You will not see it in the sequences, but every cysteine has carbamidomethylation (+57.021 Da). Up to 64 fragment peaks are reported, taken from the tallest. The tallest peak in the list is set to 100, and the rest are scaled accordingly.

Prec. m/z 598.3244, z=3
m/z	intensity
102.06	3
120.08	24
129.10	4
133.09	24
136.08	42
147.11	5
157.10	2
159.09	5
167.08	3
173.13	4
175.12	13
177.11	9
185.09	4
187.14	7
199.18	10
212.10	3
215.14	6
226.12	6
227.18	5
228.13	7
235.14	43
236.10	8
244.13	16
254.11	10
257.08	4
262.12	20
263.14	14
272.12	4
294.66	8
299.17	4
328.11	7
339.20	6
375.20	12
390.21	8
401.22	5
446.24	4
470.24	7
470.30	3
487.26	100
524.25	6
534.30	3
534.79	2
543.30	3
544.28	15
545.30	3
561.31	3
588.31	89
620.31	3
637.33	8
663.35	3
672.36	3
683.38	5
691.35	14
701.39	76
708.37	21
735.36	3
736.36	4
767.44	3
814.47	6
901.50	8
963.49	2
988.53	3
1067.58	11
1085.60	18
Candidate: YVFNLAPSSLLTPNTR
Conf.: high, 99%
Monoisotopic mass: 1791.9519 Da
Cleavages seen: 12 of 15
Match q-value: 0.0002
Neutral mass: 1791.951 Da
Assigned peaks: 120.08 -> imm. F, 136.08 -> imm. Y, 157.10 -> internal-PS-28, 167.08 -> internal-PS-18, 175.12 -> y1, 185.09 -> internal-PS, 187.14 -> internal-LT-28, 199.18 -> internal-LL-28, 212.10 -> internal-PN, 215.14 -> internal-LT, 227.18 -> internal-LL, 228.13 -> internal-NL, 235.14 -> a2, 244.13 -> y4^2, 254.11 -> internal-PSS-18, 262.12 -> internal-FN, 263.14 -> b2, 272.12 -> internal-PSS, 294.66 -> y5^2, 299.17 -> internal-NLA, 375.20 -> internal-FNL, 390.21 -> y3, 446.24 -> internal-FNLA, 470.24 -> y4-17, 487.26 -> y4, 524.25 -> b4, 534.30 -> y10-18^2, 534.79 -> y10-17^2, 543.30 -> y10^2, 588.31 -> y5, 620.31 -> b5-17, 637.33 -> b5, 683.38 -> y6-18, 691.35 -> b6-17, 701.39 -> y6, 708.37 -> b6, 814.47 -> y7, 901.50 -> y8, 988.53 -> y9, 1067.58 -> y10-18, 1085.60 -> y10

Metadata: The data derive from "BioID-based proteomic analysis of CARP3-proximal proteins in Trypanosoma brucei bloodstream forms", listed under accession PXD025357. organism=Trypanosoma brucei. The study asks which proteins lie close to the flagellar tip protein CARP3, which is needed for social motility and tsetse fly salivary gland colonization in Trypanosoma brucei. The sample: material: cells; time: bloodstream form. Proteins were cut into peptides with trypsin. Data acquired on Q Exactive. Peaks come from MaxQuant's processed lists, in which most multiply charged fragments are given as 1+.